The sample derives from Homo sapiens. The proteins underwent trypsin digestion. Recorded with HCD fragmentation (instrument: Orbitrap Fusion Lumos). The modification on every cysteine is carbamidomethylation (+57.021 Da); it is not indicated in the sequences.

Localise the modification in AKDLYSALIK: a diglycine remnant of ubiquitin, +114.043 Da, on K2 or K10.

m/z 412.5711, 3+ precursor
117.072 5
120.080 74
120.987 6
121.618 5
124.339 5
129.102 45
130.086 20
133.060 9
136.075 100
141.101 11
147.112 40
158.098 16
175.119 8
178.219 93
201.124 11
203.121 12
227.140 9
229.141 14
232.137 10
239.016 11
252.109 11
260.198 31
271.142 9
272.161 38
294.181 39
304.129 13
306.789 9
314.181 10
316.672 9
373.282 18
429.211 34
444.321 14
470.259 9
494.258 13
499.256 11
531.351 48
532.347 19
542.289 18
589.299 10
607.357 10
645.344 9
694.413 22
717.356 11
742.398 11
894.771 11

The modification is placed on K2, which gives AK(+114.04)DLYSALIK. The modification must be on K2, not on K10, to fit y1 at 147.112, b3 at 429.211 and y5 at 531.351.

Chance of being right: 99%
Matched peaks:
129.102	y1-H2O
130.086	y1-NH3
136.075	Imm-Y
147.112	y1
260.198	y2
272.161	SAL internal
314.181	b2
373.282	y3
429.211	b3
444.321	y4
531.351	y5
542.289	b4
694.413	y6